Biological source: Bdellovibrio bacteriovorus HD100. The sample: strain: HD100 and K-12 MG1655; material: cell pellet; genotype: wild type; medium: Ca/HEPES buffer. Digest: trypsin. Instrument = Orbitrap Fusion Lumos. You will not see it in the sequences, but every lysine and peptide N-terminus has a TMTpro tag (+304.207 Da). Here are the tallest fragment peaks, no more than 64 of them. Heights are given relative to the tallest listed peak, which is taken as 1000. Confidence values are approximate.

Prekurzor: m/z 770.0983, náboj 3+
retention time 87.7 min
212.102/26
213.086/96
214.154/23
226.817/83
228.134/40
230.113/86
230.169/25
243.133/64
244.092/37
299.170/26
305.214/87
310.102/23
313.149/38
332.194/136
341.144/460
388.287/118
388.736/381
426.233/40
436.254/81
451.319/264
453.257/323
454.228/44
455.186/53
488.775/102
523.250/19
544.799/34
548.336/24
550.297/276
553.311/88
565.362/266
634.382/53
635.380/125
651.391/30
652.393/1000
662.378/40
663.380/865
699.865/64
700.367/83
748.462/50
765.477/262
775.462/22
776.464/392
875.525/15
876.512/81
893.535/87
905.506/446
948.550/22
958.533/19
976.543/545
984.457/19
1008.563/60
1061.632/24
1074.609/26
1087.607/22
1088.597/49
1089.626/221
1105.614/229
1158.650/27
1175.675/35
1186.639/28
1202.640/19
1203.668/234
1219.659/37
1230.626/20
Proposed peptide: MNLLEALNPDQISNK [very strong]
Formula: C88[13C]14H172N22[15N]4O31S
Precursor mass error: -1.0 ppm
Matched intensity: 79%
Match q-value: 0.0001
From protein: PotD protein (potD, Q6MN45)
Location: 90-104
Observed mass: 2307.273 Da
Residues whose order the peaks leave open: none
Peak identities: 212.102 [int(NP)], 213.086 [int(PD)], 228.134 [int(NL)], 243.133 [int(LE)], 244.092 [int(DQ)], 299.170 [int(ALN)], 305.214 [tag ion], 341.144 [int(PDQ)], 436.254 [b1], 451.319 [y1], 454.228 [int(PDQI)], 455.186 [int(NPDQ)], 544.799 [y7-17(2+)], 548.336 [y2-17], 550.297 [b2], 553.311 [y7(2+)], 565.362 [y2], 634.382 [y3-18], 635.380 [a3], 652.393 [y3], 663.380 [b3], 765.477 [y4], 776.464 [b4], 875.525 [y5-18], 876.512 [y5-17], 893.535 [y5], 905.506 [b5], 948.550 [a6], 958.533 [b6-18], 976.543 [b6], 1008.563 [y6], 1061.632 [a7], 1087.607 [y7-18], 1088.597 [y7-17], 1089.626 [b7], 1105.614 [y7], 1175.675 [a8], 1186.639 [b8-17], 1202.640 [y8-17], 1203.668 [b8], 1219.659 [y8]